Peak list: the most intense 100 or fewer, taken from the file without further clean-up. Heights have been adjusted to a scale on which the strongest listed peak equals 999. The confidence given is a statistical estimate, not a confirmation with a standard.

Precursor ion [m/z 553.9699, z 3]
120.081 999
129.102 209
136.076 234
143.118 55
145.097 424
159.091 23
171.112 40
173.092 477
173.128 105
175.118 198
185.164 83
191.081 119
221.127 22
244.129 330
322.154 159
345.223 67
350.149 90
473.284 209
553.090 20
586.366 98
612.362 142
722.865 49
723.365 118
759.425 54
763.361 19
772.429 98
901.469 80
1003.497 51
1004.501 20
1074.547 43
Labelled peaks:
y_1 +R: 175.12
y_3 +AV: 345.22
y_4 +Q: 473.28
y_5 +L: 586.37
y_7 +DA: 772.43
y_8 +E: 901.47
b_5: 612.36
b_6 +F: 759.43
b_8 +ED: 1003.50
b_2-NH3^2+: 120.08
internal AV-CO: 143.12
internal AV: 171.11
imm. W: 159.09
b_8 isotope: 1004.50
Assignment: VRVWAFEDALQAVR
How sure: 99%
Elemental formula: C76H118N22O20; Precursor error: -0.8 ppm; Bonds covered: 8 of 13; Organism: Pseudomonas putida; Measured neutral mass: 1658.888 Da; Stretches of unproven order: V1-A5, A12-V13

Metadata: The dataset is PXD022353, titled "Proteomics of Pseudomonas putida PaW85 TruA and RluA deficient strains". The biological material was derived from Pseudomonas putida KT2440. Cleaved with trypsin. Instrument used: LTQ Orbitrap XL.